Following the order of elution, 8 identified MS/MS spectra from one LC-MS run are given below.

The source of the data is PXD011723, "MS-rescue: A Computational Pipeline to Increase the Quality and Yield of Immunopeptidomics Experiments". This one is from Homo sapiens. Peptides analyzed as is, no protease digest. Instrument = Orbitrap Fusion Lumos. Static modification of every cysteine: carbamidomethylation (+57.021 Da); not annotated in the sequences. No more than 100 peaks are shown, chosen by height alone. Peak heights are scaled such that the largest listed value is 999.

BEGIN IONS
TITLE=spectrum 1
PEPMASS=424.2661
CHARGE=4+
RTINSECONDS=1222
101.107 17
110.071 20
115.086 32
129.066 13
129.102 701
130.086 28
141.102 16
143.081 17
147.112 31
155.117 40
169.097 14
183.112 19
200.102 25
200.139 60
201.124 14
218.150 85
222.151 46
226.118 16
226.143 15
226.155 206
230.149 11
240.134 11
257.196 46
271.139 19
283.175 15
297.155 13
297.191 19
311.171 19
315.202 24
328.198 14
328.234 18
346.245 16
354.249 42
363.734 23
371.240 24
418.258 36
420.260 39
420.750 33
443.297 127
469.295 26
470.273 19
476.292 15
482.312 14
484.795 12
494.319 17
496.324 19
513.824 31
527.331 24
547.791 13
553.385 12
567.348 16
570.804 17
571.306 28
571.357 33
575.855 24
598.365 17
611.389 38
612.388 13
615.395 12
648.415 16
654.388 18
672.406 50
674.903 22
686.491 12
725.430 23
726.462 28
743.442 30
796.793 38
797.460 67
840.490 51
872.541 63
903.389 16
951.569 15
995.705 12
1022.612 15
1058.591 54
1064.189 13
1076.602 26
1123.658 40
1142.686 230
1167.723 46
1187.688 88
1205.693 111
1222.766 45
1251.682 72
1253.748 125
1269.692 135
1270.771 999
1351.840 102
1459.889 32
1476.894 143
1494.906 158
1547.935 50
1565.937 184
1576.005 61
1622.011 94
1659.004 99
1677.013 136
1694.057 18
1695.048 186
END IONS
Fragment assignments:
101.107 → a1
183.112 → b2-NH3
200.102 → internal AGA
200.139 → b2
201.124 → y2-NH3
218.150 → y2
222.151 → y4^2
226.118 → internal PAG
240.134 → b3-NH3
271.139 → internal AGAA
297.155 → internal PAGA
297.191 → internal KPA
311.171 → b4-NH3
328.198 → b4
328.234 → y3-H2O
346.245 → y3
354.249 → internal KKP
363.734 → b8^2
420.750 → y9^2
443.297 → y4
476.292 → y10-NH3^2
484.795 → y10^2
527.331 → b6
567.348 → b13-NH3^2
575.855 → b13^2
598.365 → b7
648.415 → y13^2
654.388 → y7-H2O
672.406 → y7
674.903 → b15^2
725.430 → y8-H2O
726.462 → b8
743.442 → y8
840.490 → y9
951.569 → y10-NH3
1167.723 → y12
1459.889 → b16-NH3
1476.894 → b16
1494.906 → y16
1547.935 → y17-H2O
1565.937 → y17
Possible sequences: {"KAGAAKAKKPAGATPKKA": "99%"}

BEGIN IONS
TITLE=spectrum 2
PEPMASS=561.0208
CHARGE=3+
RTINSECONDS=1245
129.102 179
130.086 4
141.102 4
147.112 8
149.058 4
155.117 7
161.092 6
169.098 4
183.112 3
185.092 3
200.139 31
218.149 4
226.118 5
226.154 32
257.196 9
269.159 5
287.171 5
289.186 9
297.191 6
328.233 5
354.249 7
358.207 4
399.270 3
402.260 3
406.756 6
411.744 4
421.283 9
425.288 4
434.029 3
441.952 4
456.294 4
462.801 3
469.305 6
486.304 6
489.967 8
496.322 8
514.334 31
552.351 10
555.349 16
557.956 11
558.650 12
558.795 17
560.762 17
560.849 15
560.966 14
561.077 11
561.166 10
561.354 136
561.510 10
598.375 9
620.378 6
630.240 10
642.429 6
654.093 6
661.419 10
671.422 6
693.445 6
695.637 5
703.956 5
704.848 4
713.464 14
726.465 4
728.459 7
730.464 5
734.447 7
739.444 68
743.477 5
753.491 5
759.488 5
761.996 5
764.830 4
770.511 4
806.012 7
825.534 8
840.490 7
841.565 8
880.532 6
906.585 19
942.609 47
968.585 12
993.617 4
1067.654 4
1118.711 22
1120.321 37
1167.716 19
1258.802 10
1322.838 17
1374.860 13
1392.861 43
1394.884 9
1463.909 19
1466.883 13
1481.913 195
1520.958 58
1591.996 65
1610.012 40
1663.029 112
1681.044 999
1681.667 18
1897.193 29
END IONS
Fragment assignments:
161.092 → y2
183.112 → b2-NH3
200.139 → b2
269.159 → b3-H2O
287.171 → b3
289.186 → y3
328.233 → internal AKK
354.249 → internal PKK
358.207 → b4
399.270 → y4-H2O
411.744 → y8-H2O^2
421.283 → b8^2
425.288 → internal PKKA
462.801 → b9-H2O^2
486.304 → b5
514.334 → y5
555.349 → precursor-NH3^3
598.375 → y11^2
713.464 → b7
739.444 → y7
840.490 → y8
841.565 → b8
942.609 → b9
968.585 → y9
1067.654 → y10
1167.716 → b11
1374.860 → b13-H2O
1392.861 → b13
1394.884 → y13
1463.909 → y14-H2O
1481.913 → y14
1520.958 → b14
1591.996 → b15
1610.012 → y15
1681.044 → precursor
Possible sequences: {"AKSAKKVKTPQPKKAA": "99%"}

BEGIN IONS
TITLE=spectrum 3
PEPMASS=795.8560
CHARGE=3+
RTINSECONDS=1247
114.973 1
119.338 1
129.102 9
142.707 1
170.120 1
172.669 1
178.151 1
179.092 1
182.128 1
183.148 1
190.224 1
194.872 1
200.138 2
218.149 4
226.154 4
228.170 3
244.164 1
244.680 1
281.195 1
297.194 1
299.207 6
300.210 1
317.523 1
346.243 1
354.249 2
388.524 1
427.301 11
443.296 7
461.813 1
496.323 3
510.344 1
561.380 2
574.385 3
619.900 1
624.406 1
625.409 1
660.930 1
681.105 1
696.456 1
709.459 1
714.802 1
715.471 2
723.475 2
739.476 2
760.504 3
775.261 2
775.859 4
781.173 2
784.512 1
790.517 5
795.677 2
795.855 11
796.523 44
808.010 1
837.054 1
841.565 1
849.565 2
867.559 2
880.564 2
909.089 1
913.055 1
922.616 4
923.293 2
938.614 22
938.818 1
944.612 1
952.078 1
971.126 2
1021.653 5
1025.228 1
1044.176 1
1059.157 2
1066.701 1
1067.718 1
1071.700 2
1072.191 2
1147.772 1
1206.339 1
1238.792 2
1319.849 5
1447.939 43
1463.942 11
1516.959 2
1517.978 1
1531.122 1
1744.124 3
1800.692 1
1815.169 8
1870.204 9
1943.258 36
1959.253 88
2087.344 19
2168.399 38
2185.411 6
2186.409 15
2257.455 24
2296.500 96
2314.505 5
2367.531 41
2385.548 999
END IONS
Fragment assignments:
182.128 → b2-H2O
200.138 → b2
218.149 → y2
281.195 → b3-H2O
299.207 → b3
300.210 → b3 13C
346.243 → y3
354.249 → internal KPK
427.301 → b4
443.296 → y4
461.813 → b9^2
496.323 → internal PKAAK
510.344 → b10^2
574.385 → b11^2
619.900 → y12^2
696.456 → y20^3
715.471 → b14-H2O^2
795.855 → precursor^3
837.054 → b16^2
841.565 → y8
867.559 → y17^2
922.616 → b9
938.614 → y9
971.126 → y19-H2O^2
1044.176 → y20^2
1066.701 → y10
1147.772 → b11
1238.792 → y12
1319.849 → b13
1447.939 → b14
1463.942 → y14
1744.124 → b17
1815.169 → b18
1943.258 → b19
1959.253 → y19
2087.344 → y20
2168.399 → b21
2186.409 → y21
2257.455 → y22
2296.500 → b22
2385.548 → precursor
Possible sequences: {"KAVKPKAAKPKTAKPKAAKPKKA": "90%"}

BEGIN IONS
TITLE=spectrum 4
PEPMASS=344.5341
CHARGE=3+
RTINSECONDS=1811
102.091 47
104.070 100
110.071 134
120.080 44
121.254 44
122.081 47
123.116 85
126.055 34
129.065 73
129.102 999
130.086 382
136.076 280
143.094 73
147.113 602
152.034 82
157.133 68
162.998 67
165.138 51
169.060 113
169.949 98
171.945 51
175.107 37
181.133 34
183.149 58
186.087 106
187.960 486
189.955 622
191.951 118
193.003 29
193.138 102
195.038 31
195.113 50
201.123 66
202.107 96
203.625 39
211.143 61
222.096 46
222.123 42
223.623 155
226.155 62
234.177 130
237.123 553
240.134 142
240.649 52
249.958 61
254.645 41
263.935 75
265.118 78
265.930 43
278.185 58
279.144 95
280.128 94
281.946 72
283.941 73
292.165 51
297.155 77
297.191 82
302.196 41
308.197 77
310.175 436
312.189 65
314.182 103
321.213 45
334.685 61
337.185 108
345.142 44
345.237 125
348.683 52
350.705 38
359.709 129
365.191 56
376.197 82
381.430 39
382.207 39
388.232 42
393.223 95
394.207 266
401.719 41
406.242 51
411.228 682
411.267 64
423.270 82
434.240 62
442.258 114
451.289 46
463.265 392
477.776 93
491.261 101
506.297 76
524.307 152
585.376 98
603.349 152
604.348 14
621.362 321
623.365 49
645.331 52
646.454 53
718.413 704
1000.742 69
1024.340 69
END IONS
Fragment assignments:
129.102 → y1-H2O
130.086 → y1-NH3
136.076 → Imm-Y
147.113 → y1
169.060 → b2-NH3
186.087 → b2
254.645 → b5^2
292.165 → y2-H2O
297.155 → b3-NH3
308.197 → internal PPL
310.175 → y2
312.189 → internal PLT
314.182 → b3
350.705 → y6-H2O^2
359.709 → y6^2
393.223 → b4-H2O
394.207 → b4-NH3
434.240 → b8-H2O^2
491.261 → b5-NH3
506.297 → y4-H2O
524.307 → y4
603.349 → y5-H2O
604.348 → y5-H2O 13C
718.413 → y6
Possible sequences: {"GQKPPLTYK": "99%"}

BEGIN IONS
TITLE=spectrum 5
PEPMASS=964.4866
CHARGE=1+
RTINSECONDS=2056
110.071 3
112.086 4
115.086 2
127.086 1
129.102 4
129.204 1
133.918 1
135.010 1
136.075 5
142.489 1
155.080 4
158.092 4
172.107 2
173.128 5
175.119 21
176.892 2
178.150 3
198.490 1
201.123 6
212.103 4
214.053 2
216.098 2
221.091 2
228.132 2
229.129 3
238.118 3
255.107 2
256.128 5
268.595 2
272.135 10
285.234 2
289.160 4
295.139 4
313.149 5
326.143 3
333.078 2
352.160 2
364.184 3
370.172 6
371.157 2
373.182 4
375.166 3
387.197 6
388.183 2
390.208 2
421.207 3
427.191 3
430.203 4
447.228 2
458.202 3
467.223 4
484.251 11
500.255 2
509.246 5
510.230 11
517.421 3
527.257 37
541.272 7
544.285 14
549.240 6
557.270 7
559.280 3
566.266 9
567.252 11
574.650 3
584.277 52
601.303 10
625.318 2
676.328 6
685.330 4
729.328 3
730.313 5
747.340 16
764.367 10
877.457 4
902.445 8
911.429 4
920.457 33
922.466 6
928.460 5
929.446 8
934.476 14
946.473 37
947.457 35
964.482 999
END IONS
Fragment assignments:
112.086 → Imm-R-NH3
127.086 → internal GP-CO
136.075 → Imm-Y
155.080 → internal GP
173.128 → a2
175.119 → y1
201.123 → b2
212.103 → internal GPG
216.098 → internal TN
221.091 → internal YG
238.118 → internal PGT-H2O
256.128 → internal PGT
289.160 → y2
313.149 → internal GPGT
364.184 → b3
370.172 → internal PGTN
375.166 → internal YGPG
390.208 → y3
421.207 → b4
430.203 → y4-NH3
447.228 → y4
500.255 → b5-H2O
527.257 → y5-NH3
544.285 → y5
557.270 → b6-H2O
584.277 → y6-NH3
601.303 → y6
676.328 → b7
747.340 → y7-NH3
764.367 → y7
877.457 → y8
946.473 → precursor-H2O
947.457 → precursor-NH3
964.482 → precursor
Possible sequences: {"SLYGPGTNR": "99%"}

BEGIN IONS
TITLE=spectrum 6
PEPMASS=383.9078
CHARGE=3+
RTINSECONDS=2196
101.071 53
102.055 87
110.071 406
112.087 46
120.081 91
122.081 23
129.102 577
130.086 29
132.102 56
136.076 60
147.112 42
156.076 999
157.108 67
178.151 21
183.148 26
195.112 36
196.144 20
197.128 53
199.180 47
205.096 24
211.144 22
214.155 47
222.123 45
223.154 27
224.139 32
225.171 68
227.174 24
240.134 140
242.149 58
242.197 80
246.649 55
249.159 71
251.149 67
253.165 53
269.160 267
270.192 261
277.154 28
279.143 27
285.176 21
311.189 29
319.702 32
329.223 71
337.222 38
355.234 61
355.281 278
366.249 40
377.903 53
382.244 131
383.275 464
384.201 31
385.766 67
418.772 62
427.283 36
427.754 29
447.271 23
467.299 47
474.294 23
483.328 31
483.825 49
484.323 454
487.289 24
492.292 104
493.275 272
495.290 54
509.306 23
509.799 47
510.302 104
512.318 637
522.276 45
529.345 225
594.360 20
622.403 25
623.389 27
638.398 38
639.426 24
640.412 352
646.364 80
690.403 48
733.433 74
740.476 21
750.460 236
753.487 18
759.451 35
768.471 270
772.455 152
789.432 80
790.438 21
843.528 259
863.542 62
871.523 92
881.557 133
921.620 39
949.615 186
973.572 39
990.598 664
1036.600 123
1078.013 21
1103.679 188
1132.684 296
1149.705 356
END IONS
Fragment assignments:
101.071 → Imm-Q
102.055 → Imm-E
110.071 → Imm-H
112.087 → Imm-R-NH3
156.076 → y1
199.180 → internal LL-CO
214.155 → internal QL-CO
227.174 → internal LL
242.149 → internal QL
242.197 → a2
251.149 → y2-H2O
253.165 → b2-NH3
269.160 → y2
270.192 → b2
311.189 → y5-NH3^2
319.702 → y5^2
355.234 → internal QLL
355.281 → a3
366.249 → b3-NH3
377.903 → precursor-H2O^3
382.244 → y3
483.328 → internal KQLL
484.323 → a4
492.292 → y4-H2O
493.275 → y4-NH3
495.290 → b4-NH3
510.302 → y4
512.318 → b4
622.403 → b5-H2O
623.389 → b5-NH3
638.398 → y5
640.412 → b5
740.476 → a6
750.460 → b6-H2O
768.471 → b6
863.542 → b7-H2O
881.557 → b7
1149.705 → precursor
Possible sequences: {"RLLEKQLLH": "99%"}

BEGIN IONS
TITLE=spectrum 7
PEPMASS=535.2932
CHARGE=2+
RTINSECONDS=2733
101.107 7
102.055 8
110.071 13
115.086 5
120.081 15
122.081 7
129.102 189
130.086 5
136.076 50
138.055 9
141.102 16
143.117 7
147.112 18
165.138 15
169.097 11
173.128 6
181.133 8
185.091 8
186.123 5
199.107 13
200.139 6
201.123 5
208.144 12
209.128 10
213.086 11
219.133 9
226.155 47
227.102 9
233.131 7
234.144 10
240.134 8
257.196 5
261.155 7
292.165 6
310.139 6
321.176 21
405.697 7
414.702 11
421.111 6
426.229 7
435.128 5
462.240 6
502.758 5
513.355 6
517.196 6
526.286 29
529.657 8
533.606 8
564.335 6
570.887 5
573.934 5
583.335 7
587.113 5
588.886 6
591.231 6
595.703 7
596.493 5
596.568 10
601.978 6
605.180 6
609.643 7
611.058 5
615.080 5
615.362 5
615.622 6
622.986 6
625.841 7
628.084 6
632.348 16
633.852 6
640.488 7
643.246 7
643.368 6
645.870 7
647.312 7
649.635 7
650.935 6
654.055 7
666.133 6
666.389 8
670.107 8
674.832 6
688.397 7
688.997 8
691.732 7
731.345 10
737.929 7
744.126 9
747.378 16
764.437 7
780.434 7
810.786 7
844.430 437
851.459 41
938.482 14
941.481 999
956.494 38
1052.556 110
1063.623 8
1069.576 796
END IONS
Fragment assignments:
101.107 → a1
185.091 → internal PD-CO
201.123 → y2-H2O
208.144 → b2-H2O
209.128 → b2-NH3
213.086 → internal PD
219.133 → y2
226.155 → b2
310.139 → internal PPD
426.229 → b7^2
462.240 → y8-H2O^2
526.286 → precursor-H2O^2
632.348 → y5
747.378 → y6
844.430 → y7
938.482 → b8
941.481 → y8
1069.576 → precursor
Possible sequences: {"KPPDRWASL": "99%"}

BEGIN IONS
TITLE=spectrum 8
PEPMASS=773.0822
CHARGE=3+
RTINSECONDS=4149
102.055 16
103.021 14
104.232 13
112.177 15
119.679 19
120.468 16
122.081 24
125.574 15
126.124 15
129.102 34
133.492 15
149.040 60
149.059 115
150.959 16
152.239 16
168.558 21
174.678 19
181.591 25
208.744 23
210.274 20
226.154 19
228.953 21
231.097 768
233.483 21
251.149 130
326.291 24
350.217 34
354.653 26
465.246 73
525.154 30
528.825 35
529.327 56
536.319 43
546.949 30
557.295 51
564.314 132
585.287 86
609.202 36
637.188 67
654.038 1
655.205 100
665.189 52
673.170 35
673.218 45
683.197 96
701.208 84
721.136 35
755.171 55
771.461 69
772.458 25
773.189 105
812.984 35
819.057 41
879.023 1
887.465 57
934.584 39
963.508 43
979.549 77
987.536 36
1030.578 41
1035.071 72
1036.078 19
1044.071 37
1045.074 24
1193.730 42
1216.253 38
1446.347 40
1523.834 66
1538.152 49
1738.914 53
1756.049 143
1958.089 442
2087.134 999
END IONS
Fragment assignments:
102.055 → Imm-E
226.154 → internal PK
231.097 → y2
251.149 → b2
350.217 → b3
465.246 → b4
536.319 → a5
564.314 → b5
771.461 → b14^2
887.465 → b8-NH3
979.549 → b18^2
1035.071 → b19-H2O^2
1044.071 → b19^2
1756.049 → b16
1958.089 → b18
2087.134 → b19
Possible sequences: {"LHVDVPKDLTKPVVTISDEPD": "90%"}